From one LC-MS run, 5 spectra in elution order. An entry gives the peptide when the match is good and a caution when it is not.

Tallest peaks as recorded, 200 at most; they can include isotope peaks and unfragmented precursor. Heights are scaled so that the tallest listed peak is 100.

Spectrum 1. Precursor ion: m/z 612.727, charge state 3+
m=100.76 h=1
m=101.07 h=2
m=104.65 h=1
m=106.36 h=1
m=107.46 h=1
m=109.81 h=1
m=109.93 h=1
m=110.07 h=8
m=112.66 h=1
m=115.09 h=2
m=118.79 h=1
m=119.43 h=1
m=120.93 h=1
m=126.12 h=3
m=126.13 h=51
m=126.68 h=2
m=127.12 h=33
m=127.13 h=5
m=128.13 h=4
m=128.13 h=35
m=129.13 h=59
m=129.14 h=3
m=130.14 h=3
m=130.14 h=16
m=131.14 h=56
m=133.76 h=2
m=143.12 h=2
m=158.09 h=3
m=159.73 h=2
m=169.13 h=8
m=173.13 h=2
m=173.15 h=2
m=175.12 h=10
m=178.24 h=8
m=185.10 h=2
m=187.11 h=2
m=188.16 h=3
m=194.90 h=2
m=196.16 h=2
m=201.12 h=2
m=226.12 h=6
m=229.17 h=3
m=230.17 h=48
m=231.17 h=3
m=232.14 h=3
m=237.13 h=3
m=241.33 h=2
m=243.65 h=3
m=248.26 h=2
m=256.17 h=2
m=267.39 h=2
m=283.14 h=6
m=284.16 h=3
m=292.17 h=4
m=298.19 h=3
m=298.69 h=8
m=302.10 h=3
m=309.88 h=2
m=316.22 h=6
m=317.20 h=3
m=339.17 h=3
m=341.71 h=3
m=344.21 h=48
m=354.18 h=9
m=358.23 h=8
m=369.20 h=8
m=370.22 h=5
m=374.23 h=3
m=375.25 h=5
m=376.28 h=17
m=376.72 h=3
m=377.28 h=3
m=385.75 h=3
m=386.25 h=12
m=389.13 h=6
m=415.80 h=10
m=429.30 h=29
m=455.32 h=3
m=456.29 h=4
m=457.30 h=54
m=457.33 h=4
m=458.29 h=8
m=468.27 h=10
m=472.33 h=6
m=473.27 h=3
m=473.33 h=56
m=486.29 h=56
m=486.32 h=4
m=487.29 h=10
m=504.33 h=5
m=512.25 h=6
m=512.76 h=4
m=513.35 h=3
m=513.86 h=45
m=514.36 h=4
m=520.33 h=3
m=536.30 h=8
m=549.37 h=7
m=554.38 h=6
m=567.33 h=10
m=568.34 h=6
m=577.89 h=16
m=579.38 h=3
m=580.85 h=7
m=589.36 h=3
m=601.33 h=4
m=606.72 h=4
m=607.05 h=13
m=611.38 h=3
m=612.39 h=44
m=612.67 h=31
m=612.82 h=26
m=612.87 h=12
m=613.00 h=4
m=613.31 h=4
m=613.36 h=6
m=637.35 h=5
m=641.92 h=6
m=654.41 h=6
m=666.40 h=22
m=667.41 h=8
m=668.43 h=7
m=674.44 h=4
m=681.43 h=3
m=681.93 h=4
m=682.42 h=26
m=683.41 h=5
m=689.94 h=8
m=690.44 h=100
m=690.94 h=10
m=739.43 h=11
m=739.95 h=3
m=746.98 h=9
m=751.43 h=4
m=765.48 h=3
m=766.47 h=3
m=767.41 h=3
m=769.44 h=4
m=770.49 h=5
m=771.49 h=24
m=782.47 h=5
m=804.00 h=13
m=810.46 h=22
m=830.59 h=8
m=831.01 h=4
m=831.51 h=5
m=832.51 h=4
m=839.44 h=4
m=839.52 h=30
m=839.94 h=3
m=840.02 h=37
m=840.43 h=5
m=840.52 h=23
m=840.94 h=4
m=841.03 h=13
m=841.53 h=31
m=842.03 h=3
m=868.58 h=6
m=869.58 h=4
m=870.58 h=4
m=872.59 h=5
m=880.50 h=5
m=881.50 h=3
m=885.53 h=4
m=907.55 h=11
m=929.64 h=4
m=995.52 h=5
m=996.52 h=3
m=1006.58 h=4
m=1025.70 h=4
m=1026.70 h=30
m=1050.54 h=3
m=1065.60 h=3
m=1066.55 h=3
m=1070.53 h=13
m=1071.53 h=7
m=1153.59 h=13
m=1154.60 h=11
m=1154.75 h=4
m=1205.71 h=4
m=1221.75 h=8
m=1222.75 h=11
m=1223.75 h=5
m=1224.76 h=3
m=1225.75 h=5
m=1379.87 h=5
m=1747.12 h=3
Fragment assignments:
| m/z | ion |
|---|---|
| 101.07 | Imm-Q |
| 126.12 | tag reporter |
| 126.13 | tag reporter |
| 127.12 | tag reporter |
| 127.13 | tag reporter |
| 128.13 | tag reporter |
| 128.13 | tag reporter |
| 129.13 | tag reporter |
| 129.14 | tag reporter |
| 130.14 | tag reporter |
| 130.14 | tag reporter |
| 131.14 | tag reporter |
| 226.12 | PQ internal |
| 230.17 | intact tag |
| 231.17 | intact tag M+1 |
| 283.14 | PQG internal |
| 316.22 | a1 |
| 344.21 | b1 |
| 354.18 | PQGA internal |
| 376.28 | y1 |
| 377.28 | y1 M+1 |
| 415.80 | y3^2 |
| 429.30 | a2 |
| 455.32 | y2-H2O |
| 457.30 | b2 |
| 457.33 | VK(tmt) internal |
| 473.33 | y2 |
| 513.86 | y5^2 |
| 514.36 | y5^2 M+1 |
| 549.37 | y6^2 |
| 554.38 | PVK(tmt) internal |
| 577.89 | y7^2 |
| 607.05 | precursor-NH3^3 |
| 641.92 | y8^2 |
| 681.93 | y9-NH3^2 |
| 690.44 | y9^2 |
| 690.94 | y9^2 M+1 |
| 739.43 | b5 |
| 746.98 | y10^2 |
| 782.47 | a6 |
| 810.46 | b6 |
| 830.59 | y3 |
| 1006.58 | b8 |
| 1026.70 | y5 |
| 1379.87 | y9 |
Peptide matches:
- (tmt)-NIPQGAPVK(tmt)PK(tmt) [confident]
Modified residues: a TMT 6/10/11-plex tag on the N-terminus, a TMT 6/10/11-plex tag on K9 and a TMT 6/10/11-plex tag on K11 | Monoisotopic mass: 1835.1601 Da | Explained intensity: 48%

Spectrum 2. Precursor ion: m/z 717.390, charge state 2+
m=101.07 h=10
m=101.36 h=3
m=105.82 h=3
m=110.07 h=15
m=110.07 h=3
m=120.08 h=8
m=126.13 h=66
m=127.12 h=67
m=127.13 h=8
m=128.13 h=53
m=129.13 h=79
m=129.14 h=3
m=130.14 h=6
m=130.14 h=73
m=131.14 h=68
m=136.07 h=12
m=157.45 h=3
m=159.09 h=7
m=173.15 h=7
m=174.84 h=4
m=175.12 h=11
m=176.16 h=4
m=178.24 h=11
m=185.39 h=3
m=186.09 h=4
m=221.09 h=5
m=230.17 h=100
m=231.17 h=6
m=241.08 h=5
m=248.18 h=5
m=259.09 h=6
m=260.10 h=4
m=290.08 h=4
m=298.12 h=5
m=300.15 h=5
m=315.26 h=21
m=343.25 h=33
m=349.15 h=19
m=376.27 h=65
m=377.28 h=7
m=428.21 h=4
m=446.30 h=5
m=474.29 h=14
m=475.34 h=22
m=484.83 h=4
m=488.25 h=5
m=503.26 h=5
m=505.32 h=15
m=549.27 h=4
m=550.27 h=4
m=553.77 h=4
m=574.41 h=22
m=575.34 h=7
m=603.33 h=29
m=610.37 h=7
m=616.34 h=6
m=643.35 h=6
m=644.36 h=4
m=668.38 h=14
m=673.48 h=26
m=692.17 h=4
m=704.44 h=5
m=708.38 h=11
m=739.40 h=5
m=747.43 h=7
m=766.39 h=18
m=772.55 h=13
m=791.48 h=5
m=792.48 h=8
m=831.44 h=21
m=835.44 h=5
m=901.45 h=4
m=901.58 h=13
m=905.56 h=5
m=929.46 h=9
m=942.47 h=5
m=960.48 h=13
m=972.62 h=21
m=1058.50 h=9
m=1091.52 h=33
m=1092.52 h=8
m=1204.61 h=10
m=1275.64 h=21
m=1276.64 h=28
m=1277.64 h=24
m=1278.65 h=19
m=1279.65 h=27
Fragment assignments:
| m/z | ion |
|---|---|
| 126.13 | tag reporter |
| 127.12 | tag reporter |
| 127.13 | tag reporter |
| 128.13 | tag reporter |
| 129.13 | tag reporter |
| 129.14 | tag reporter |
| 130.14 | tag reporter |
| 130.14 | tag reporter |
| 131.14 | tag reporter |
| 136.07 | Imm-Y |
| 230.17 | intact tag |
| 231.17 | intact tag M+1 |
| 315.26 | a1 |
| 343.25 | b1 |
| 376.27 | y1 |
| 377.28 | y1 M+1 |
| 446.30 | a2 |
| 474.29 | b2 |
| 505.32 | y2 |
| 575.34 | a3 |
| 603.33 | b3 |
| 668.38 | y3 |
| 708.38 | precursor-H2O^2 |
| 766.39 | b4 |
| 831.44 | y4 |
| 929.46 | b5 |
| 942.47 | y5-H2O |
| 960.48 | y5 |
| 1058.50 | b6 |
| 1091.52 | y6 |
| 1092.52 | y6 M+1 |
Peptide matches:
- (tmt)-IMEYYEK(tmt) [confident]
Modified residues: a TMT 6/10/11-plex tag on the N-terminus and a TMT 6/10/11-plex tag on K7 | Monoisotopic mass: 1432.7678 Da | Explained intensity: 64%

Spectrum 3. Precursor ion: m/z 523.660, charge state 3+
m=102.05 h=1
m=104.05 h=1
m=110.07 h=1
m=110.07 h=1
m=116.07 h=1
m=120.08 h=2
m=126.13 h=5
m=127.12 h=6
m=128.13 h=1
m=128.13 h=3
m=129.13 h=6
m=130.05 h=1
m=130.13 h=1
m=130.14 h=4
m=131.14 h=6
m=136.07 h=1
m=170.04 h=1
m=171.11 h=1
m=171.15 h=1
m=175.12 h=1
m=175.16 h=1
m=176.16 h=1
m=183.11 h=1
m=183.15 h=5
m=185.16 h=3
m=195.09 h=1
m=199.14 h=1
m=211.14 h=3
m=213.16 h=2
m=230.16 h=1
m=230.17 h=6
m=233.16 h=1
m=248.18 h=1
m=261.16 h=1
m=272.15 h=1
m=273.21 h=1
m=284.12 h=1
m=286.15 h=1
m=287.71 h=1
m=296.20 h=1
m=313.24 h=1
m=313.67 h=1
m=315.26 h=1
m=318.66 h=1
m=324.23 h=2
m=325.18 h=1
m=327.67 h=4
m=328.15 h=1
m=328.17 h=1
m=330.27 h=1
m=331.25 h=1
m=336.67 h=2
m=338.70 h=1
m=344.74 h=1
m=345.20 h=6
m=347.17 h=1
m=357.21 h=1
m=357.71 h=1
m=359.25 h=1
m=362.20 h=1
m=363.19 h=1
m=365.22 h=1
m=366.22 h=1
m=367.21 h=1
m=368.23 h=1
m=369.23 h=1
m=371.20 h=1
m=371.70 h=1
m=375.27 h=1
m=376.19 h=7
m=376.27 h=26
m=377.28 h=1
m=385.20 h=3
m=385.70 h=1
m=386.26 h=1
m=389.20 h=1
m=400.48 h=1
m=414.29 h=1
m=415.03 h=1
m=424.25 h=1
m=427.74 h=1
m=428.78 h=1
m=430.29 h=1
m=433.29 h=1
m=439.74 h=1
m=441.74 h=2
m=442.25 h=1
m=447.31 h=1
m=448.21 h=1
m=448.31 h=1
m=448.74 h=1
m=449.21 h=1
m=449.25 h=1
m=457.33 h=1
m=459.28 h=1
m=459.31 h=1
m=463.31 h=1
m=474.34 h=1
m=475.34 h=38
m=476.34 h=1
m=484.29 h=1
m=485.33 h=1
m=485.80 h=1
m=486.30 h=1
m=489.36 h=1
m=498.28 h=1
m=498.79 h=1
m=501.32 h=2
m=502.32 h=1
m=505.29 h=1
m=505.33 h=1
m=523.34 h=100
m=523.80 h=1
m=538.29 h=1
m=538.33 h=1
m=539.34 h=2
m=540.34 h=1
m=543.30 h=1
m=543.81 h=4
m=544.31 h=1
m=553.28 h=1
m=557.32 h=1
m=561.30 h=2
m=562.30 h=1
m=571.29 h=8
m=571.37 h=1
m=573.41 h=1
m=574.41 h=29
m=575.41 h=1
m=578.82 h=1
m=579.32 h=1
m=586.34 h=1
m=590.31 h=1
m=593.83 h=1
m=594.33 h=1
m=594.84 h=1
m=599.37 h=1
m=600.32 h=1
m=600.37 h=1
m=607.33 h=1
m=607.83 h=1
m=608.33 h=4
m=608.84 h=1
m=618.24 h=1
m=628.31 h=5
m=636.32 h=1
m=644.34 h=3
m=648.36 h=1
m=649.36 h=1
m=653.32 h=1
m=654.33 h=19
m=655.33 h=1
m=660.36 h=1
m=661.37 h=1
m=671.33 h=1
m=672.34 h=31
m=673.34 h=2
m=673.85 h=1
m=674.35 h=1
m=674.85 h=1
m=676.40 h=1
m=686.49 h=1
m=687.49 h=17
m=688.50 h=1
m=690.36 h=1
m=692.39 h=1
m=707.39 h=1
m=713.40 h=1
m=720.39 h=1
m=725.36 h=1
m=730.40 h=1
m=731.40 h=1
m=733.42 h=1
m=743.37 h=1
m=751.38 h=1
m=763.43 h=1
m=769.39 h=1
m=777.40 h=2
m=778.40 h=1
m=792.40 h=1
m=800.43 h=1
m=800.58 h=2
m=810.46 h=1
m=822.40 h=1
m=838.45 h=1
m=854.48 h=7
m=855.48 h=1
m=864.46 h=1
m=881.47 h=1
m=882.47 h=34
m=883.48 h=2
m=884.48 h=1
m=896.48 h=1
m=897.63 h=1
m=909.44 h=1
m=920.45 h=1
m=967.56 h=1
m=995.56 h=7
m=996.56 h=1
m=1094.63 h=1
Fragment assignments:
| m/z | ion |
|---|---|
| 102.05 | Imm-E |
| 126.13 | tag reporter |
| 127.12 | tag reporter |
| 128.13 | tag reporter |
| 128.13 | tag reporter |
| 129.13 | tag reporter |
| 130.13 | tag reporter |
| 130.14 | tag reporter |
| 131.14 | tag reporter |
| 171.15 | VV-CO internal |
| 183.15 | PI-CO internal |
| 185.16 | IV-CO internal |
| 199.14 | VV internal |
| 211.14 | PI internal |
| 213.16 | IV internal |
| 230.17 | intact tag |
| 287.71 | y3^2 |
| 324.23 | PII internal |
| 328.15 | PET internal |
| 345.20 | b1 |
| 359.25 | y1-NH3 |
| 376.27 | y1 |
| 377.28 | y1 M+1 |
| 442.25 | b2 |
| 457.33 | y2-H2O |
| 475.34 | y2 |
| 476.34 | y2 M+1 |
| 538.29 | PETPI internal |
| 543.30 | a3 |
| 553.28 | b3-H2O |
| 571.29 | b3 |
| 574.41 | y3 |
| 575.41 | y3 M+1 |
| 644.34 | a4 |
| 654.33 | b4-H2O |
| 655.33 | b4-H2O M+1 |
| 672.34 | b4 |
| 673.34 | b4 M+1 |
| 687.49 | y4 |
| 688.50 | y4 M+1 |
| 751.38 | b5-H2O |
| 769.39 | b5 |
| 800.58 | y5 |
| 854.48 | a6 |
| 855.48 | a6 M+1 |
| 864.46 | b6-H2O |
| 882.47 | b6 |
| 883.48 | b6 M+1 |
| 884.48 | b6 M+2 |
| 897.63 | y6 |
| 967.56 | a7 |
| 995.56 | b7 |
| 996.56 | b7 M+1 |
| 1094.63 | b8 |
Peptide matches:
- (tmt)-DPETPIIVVK(tmt) [confident]
Modified residues: a TMT 6/10/11-plex tag on the N-terminus and a TMT 6/10/11-plex tag on K10 | Monoisotopic mass: 1567.9591 Da | Explained intensity: 59%

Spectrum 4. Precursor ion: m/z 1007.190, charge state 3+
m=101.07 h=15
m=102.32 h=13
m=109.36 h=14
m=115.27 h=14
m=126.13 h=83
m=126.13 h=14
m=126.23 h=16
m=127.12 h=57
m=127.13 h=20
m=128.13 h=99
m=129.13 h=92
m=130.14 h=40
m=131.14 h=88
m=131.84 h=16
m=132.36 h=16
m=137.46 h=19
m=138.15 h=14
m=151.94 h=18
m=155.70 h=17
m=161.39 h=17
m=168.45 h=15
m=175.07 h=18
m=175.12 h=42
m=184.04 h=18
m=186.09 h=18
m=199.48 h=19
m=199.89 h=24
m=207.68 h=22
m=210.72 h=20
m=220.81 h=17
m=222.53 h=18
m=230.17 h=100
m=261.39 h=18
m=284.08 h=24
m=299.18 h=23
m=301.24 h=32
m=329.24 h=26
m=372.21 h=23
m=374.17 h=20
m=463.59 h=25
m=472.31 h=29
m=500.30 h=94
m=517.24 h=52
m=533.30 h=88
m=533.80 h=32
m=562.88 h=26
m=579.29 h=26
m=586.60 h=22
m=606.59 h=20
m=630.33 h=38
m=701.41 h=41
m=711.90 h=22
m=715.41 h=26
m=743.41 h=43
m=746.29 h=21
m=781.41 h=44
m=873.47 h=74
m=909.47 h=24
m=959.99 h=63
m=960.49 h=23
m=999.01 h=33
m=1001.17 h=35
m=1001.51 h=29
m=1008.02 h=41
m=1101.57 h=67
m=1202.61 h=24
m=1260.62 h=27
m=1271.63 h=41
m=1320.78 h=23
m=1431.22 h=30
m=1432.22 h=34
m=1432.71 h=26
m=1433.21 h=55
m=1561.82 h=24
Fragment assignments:
| m/z | ion |
|---|---|
| 101.07 | Imm-Q |
| 126.13 | tag reporter |
| 126.13 | tag reporter |
| 127.12 | tag reporter |
| 127.13 | tag reporter |
| 128.13 | tag reporter |
| 129.13 | tag reporter |
| 130.14 | tag reporter |
| 131.14 | tag reporter |
| 175.12 | y1 |
| 230.17 | intact tag |
| 301.24 | a1 |
| 329.24 | b1 |
| 374.17 | PFE internal |
| 472.31 | a3 |
| 500.30 | b3 |
| 533.30 | y6^2 |
| 533.80 | y6^2 M+1 |
| 579.29 | y4 |
| 781.41 | y11^2 |
| 873.47 | b6 |
| 909.47 | y13^2 |
| 959.99 | y14^2 |
| 960.49 | y14^2 M+1 |
| 1101.57 | b8 |
| 1202.61 | b9 |
| 1260.62 | y19^2 |
| 1561.82 | y11 |
Peptide matches:
- (tmt)-VGNPFELDTQQGPQVDK(tmt)EQFER [fairly confident]
Modified residues: a TMT 6/10/11-plex tag on the N-terminus and a TMT 6/10/11-plex tag on K17 | Monoisotopic mass: 3018.5453 Da | Explained intensity: 55%

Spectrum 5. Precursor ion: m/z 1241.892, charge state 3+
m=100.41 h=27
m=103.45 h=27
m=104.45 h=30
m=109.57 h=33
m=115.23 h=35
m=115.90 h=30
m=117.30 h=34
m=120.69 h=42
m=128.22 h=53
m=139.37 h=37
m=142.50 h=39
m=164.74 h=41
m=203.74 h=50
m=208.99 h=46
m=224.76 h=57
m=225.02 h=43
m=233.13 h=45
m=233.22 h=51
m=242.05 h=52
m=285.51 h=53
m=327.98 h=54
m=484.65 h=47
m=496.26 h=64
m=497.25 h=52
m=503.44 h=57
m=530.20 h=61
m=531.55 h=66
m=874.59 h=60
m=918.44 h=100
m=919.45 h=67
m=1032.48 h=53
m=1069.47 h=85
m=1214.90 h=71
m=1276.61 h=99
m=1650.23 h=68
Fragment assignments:
| m/z | ion |
|---|---|
| 496.26 | y4 |
| 918.44 | y8 |
| 919.45 | y8 M+1 |
| 1069.47 | b7 |
| 1276.61 | y11 |
Peptide matches:
- (tmt)-FESSMEEC(cam)GGDLQGPTGTFTSPNFPNPNPHSR [tentative]

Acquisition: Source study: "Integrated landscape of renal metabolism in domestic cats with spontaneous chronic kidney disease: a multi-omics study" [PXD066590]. The sample analysed here came from Felis catus. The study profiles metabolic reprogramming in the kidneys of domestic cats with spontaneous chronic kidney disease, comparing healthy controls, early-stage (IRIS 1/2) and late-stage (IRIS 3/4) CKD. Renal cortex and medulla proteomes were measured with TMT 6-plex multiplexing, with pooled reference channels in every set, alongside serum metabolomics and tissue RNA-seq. Protein digestion was performed with trypsin. Analysis was carried out on Orbitrap Fusion Lumos.